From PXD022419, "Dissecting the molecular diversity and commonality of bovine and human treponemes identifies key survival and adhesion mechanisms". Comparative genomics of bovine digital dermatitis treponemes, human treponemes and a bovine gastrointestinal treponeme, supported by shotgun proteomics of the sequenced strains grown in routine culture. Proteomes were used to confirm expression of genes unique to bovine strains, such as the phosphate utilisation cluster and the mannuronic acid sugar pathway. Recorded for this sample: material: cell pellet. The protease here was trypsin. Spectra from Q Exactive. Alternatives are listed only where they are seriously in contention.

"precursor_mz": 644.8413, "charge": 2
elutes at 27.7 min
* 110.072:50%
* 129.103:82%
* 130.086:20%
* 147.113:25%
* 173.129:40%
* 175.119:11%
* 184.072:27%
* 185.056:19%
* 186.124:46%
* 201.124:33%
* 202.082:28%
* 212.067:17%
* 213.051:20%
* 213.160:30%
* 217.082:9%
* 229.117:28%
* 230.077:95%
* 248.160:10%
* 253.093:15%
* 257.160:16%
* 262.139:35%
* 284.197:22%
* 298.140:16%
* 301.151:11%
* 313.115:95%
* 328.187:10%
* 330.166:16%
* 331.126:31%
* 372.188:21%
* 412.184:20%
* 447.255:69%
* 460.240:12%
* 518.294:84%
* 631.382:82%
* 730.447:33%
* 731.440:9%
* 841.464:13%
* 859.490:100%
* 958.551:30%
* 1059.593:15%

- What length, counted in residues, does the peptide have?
  12 amino acid residues.

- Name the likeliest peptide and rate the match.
  NDTVEVIAGKDK
Probability: 99%
Also possible: none in contention

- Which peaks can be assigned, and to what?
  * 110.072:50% unassigned
* 129.103:82% y1-H2O
* 130.086:20% y1-NH3
* 147.113:25% y1
* 173.129:40% int. TV-CO
* 175.119:11% unassigned
* 184.072:27% unassigned
* 185.056:19% unassigned
* 186.124:46% int. GK
* 201.124:33% int. TV
* 202.082:28% a2
* 212.067:17% b2-H2O
* 213.051:20% b2-NH3
* 213.160:30% int. VI
* 217.082:9% int. DT
* 229.117:28% int. VE
* 230.077:95% b2
* 248.160:10% unassigned
* 253.093:15% unassigned
* 257.160:16% int. AGK
* 262.139:35% y2
* 284.197:22% int. VIA
* 298.140:16% unassigned
* 301.151:11% int. GKD
* 313.115:95% b3-H2O
* 328.187:10% int. VEV
* 330.166:16% int. TVE
* 331.126:31% b3
* 372.188:21% int. AGKD
* 412.184:20% b4-H2O
* 447.255:69% y4
* 460.240:12% unassigned
* 518.294:84% y5
* 631.382:82% y6
* 730.447:33% y7
* 731.440:9% unassigned
* 841.464:13% unassigned
* 859.490:100% y8
* 958.551:30% y9
* 1059.593:15% y10

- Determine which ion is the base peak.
  At m/z 859.490 the ion is y8, which denotes the last 8 residues (EVIAGKDK), charge 1+.